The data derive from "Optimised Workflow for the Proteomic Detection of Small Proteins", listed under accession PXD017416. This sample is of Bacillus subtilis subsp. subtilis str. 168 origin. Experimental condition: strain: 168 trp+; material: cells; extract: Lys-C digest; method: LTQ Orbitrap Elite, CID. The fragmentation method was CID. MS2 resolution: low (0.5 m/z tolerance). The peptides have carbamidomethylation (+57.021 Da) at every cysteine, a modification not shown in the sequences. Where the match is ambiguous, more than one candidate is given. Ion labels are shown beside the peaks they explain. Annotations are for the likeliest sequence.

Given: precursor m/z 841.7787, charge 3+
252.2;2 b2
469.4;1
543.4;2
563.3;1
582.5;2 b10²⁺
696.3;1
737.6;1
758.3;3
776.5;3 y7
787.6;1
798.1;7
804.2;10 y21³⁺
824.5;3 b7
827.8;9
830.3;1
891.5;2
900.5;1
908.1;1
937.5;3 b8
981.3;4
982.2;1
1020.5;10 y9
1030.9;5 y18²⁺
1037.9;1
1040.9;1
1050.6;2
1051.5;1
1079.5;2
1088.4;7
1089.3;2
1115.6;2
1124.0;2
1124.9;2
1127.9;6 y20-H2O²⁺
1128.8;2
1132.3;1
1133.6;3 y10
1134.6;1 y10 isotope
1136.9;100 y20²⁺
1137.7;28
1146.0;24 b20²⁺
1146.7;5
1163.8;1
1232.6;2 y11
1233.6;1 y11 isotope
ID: [+43.0058]-AHPDVFNILLQVLEDGRLTDSK, fairly high, 85%
Modifications: carbamylation on the N-terminus
Chemical formula: C111H179N31O36
Monoisotopic mass: 2522.3129 Da
Matched intensity: 64%
From protein: Negative regulator of genetic competence ClpC/MecB (clpC, P37571)
Location: 622-643
Protein's organism: Bacillus subtilis
Observed mass: 2522.314 Da